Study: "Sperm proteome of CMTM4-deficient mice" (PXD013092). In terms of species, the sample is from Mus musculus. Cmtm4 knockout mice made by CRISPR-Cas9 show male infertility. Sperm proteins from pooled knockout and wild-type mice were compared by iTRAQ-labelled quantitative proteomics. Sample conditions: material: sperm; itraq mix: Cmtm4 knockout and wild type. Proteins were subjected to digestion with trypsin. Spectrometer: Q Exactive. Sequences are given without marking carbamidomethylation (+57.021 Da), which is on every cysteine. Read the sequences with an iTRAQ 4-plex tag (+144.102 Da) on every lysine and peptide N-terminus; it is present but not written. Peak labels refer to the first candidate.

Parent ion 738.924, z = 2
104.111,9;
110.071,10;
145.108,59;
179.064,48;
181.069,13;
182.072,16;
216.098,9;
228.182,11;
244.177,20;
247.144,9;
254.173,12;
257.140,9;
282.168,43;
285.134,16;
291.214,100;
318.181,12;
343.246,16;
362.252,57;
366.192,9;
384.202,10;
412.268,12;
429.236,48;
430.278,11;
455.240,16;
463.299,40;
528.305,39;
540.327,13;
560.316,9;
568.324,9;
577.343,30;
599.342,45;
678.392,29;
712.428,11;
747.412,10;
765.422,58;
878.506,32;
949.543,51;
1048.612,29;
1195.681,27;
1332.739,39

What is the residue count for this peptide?
Its length is 11 residues.

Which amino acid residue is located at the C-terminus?
Lysine [K].

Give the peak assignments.
m/z 110.071: imm(H)
m/z 145.108: intact tag
m/z 216.098: int TN
m/z 247.144: int FV
m/z 254.173: a1
m/z 282.168: b1
m/z 291.214: y1
m/z 318.181: int FVA
m/z 362.252: y2
m/z 429.236: b2
m/z 463.299: y3
m/z 528.305: b3
m/z 560.316: y4-NH3
m/z 577.343: y4
m/z 599.342: b4
m/z 678.392: y5
m/z 712.428: b5
m/z 747.412: y6-H2O
m/z 765.422: y6
m/z 878.506: y7
m/z 949.543: y8
m/z 1048.612: y9
m/z 1195.681: y10

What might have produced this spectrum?
HFVALSTNTAK
Confidence in the match: near certain, 99%